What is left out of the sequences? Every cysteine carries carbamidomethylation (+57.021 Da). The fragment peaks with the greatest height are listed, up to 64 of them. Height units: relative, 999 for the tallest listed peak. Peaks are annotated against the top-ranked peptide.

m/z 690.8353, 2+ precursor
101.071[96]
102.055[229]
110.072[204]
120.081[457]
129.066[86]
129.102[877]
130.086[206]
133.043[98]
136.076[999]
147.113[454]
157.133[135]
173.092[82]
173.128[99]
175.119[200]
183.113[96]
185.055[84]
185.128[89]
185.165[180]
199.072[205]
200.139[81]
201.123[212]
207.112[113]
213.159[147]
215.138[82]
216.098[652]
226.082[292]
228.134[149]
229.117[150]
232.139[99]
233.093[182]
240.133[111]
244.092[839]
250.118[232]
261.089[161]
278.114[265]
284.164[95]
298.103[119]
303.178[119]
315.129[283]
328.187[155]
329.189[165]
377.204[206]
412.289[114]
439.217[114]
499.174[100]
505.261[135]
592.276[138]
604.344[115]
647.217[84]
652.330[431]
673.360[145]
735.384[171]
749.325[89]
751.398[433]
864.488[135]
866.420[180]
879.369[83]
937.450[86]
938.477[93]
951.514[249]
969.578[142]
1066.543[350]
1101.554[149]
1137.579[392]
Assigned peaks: none made
Shortlist: not identified

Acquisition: The digestion used trypsin.